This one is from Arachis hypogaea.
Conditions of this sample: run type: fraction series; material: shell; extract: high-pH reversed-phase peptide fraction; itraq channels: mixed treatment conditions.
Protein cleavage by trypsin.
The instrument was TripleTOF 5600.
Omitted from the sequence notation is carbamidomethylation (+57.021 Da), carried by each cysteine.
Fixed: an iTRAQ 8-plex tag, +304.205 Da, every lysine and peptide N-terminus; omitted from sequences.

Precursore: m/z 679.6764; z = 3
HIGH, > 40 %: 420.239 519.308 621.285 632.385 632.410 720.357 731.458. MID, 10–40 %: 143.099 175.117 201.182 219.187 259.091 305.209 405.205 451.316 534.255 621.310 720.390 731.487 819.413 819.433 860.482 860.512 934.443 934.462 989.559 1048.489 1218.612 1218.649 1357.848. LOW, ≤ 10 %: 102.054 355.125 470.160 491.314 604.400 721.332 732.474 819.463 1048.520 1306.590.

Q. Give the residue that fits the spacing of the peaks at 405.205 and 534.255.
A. Gap of 129.050 observed, consistent with residue mass 129.043 for glutamate (E).

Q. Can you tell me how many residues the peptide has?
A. A total of 15 residues.

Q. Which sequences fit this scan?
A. DVLVEENDVVSETER [99%]

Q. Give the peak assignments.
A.
| m/z | ion |
|---|---|
| 175.12 | y1 +R |
| 405.21 | y3 +TE |
| 534.26 | y4 +E |
| 621.29 | y5 +S |
| 720.36 | y6 +V |
| 819.41 | y7 +V |
| 934.44 | y8 +D |
| 1048.49 | y9 +N |
| 1306.59 | y11 +EE |
| 420.24 | b1 +D |
| 519.31 | b2 +V |
| 632.39 | b3 +L |
| 731.46 | b4 +V |
| 860.51 | b5 +E |
| 989.56 | b6 +E |
| 1218.61 | b8 +ND |
| 491.31 | a2 |
| 604.40 | a3 |
| 259.09 | internal EE |
| 102.05 | E immonium |
| 305.21 | intact tag |

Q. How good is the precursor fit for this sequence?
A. Calc. m/z 679.6812, error -7.0 ppm.

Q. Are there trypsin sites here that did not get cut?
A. Missed cleavages: none.